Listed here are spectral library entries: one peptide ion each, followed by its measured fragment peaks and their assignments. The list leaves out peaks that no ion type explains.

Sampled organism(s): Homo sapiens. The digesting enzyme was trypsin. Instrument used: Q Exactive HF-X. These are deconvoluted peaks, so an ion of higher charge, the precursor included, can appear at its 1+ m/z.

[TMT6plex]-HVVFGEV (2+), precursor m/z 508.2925
• 102.055  3 <E immonium>
• 110.072  15 <H immonium>
• 120.081  37 <F immonium>
• 205.098  2 <internal FG>
• 229.119  6 <y2-H2O>
• 230.171  80 <intact tag>
• 247.130  31 <y2>
• 286.141  20 <y3-H2O>
• 304.151  31 <y3>
• 339.235  15 <a1>
• 367.230  100 <b1>
• 433.209  2 <y4-H2O>
• 438.304  14 <a2>
• 451.220  3 <y4>
• 466.299  92 <b2>
• 537.373  17 <a3>
• 565.367  43 <b3>
• 684.441  5 <a4>
• 712.436  7 <b4>
• 769.457  3 <b5>
ID confidence: probable, 95%

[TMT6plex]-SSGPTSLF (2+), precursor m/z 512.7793
• 120.081  51 <F immonium>
• 166.087  26 <y1>
• 173.129  13 <internal SL-CO>
• 201.124  4 <internal SL>
• 230.171  29 <intact tag>
• 279.171  6 <y2>
• 289.208  3 <a1>
• 317.203  12 <b1>
• 376.240  3 <a2>
• 404.235  13 <b2>
• 433.262  3 <a3>
• 443.246  7 <b3-H2O>
• 461.257  100 <b3>
• 558.310  3 <b4>
• 631.363  13 <a5>
• 641.347  29 <b5-H2O>
• 659.358  25 <b5>
• 718.395  26 <a6>
• 728.380  58 <b6-H2O>
• 746.390  31 <b6>
ID confidence: confident, 99%